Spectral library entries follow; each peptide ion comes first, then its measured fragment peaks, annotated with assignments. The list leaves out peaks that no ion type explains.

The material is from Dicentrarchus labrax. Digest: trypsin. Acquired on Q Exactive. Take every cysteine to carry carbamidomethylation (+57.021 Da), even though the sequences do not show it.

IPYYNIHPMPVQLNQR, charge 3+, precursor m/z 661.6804
169.133	10	PV-CO internal
175.119	7	y(1)
183.149	9	a(2)
197.128	6	PV internal
201.106	13	PM-CO internal
211.144	7	b(2)
229.100	6	PM internal
233.128	32	PY-CO internal
235.119	5	HP internal
261.123	16	PY internal
278.113	7	YN internal
299.139	5	YY-CO internal
325.187	8	PVQ internal
327.134	4	YY internal
365.193	4	NIH internal
391.197	4	YNI internal
417.220	5	y(3)
424.186	6	PYY internal
427.746	16	y(7)(2+)
441.177	11	YYN internal
451.232	5	b(7)(2+)
528.256	9	YNIH internal
530.304	10	y(4)
538.229	16	PYYN internal
610.322	6	y(10)(2+)
623.318	9	a(5)
623.985	5	y(15)(3+)
651.313	17	b(5)
658.362	20	y(5)
757.431	11	y(6)
764.396	5	b(6)
788.372	28	PYYNIH internal
805.417	13	y(13)(2+)
837.458	5	y(7)-NH3
854.483	99	y(7)
886.948	13	y(14)(2+)
901.456	6	b(7)
935.474	10	y(15)(2+)
981.482	8	b(8)-NH3
985.524	9	y(8)
1065.552	4	y(9)-NH3
1082.577	100	y(9)
1219.635	19	y(10)
Conf.: secure

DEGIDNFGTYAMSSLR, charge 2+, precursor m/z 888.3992
136.076	4	Imm-Y
143.118	12	GI-CO internal
171.113	5	GI internal
175.119	11	y(1)
217.082	12	a(2)
229.118	2	ID internal
230.077	5	DN internal
234.123	2	NF-CO internal
245.077	35	b(2)
262.118	2	NF internal
284.087	4	b(3)-H2O
286.140	4	GID internal
288.203	3	y(2)
302.098	54	b(3)
375.234	7	y(3)
377.145	3	DNF internal
387.187	10	a(4)
397.171	3	b(4)-H2O
415.182	7	b(4)
462.267	15	y(4)
512.198	4	b(5)-H2O
530.209	4	b(5)
593.307	16	y(5)
626.240	2	b(6)-H2O
627.224	5	b(6)-NH3
664.344	25	y(6)
774.293	3	b(7)-NH3
791.321	5	b(7)
827.407	27	y(7)
928.455	19	y(8)
967.466	8	y(9)-H2O
985.476	100	y(9)
1114.535	2	y(10)-H2O
1132.545	32	y(10)
1229.564	3	y(11)-NH3
1246.588	25	y(11)
1343.601	3	y(12)-H2O
1344.592	8	y(12)-NH3
1361.615	42	y(12)
1474.701	2	y(13)
1531.719	2	y(14)
Conf.: secure

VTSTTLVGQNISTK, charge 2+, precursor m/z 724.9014
129.102	10	y(1)-H2O
147.113	12	y(1)
171.076	10	TS-H2O internal
173.129	27	a(2)
183.113	11	b(2)-H2O
189.088	13	TS internal
201.123	25	b(2)
248.161	9	y(2)
335.192	25	y(3)
371.191	10	b(4)-H2O
747.399	100	y(7)
846.467	61	y(8)
959.549	24	y(9)
1060.596	11	y(10)
1248.670	17	y(12)
Conf.: secure

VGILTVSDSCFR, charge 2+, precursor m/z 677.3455
120.081	65	Imm-F
129.102	16	a(2)
133.043	5	Imm-C(cam)
143.118	9	GI-CO internal
157.097	15	b(2)
171.113	8	GI internal
173.128	8	TV-CO internal
175.119	14	y(1)
183.113	5	TV-H2O internal
187.144	7	LT-CO internal
197.128	11	LT-H2O internal
199.180	10	IL-CO internal
201.123	6	TV internal
215.139	8	LT internal
227.175	6	IL internal
270.181	61	b(3)
284.197	7	GIL internal
466.302	12	b(5)-H2O
565.369	5	b(6)-H2O
569.250	53	y(4)
684.277	21	y(5)
771.308	98	y(6)
870.376	65	y(7)
953.414	5	y(8)-H2O
971.424	100	y(8)
1066.498	5	y(9)-H2O
1084.508	41	y(9)
Conf.: secure

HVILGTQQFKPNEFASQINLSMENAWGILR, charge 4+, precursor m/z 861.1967
237.135	59	b(2)
242.150	10	QI internal
288.203	27	y(2)
332.208	24	b(3)-H2O
341.145	19	PNE internal
350.219	29	b(3)
366.214	8	b(7)-H2O(2+)
401.287	10	y(3)
458.309	57	y(4)
463.303	28	b(4)
520.326	10	b(5)
559.252	10	PNEFA internal
621.374	11	b(6)
644.387	51	y(5)
715.425	25	y(6)
746.898	26	b(13)(2+)
749.430	14	b(7)
820.432	12	b(14)(2+)
829.468	56	y(7)
855.954	10	b(15)(2+)
877.489	22	b(8)
940.495	10	y(8)-H2O
941.488	11	y(8)-NH3
958.512	68	y(8)
1024.557	37	b(9)
1089.548	50	y(9)
1152.657	13	b(10)
1159.567	14	y(10)-NH3
1176.583	100	y(10)
1289.670	23	y(11)
1386.688	10	y(12)-NH3
1403.710	34	y(12)
Conf.: secure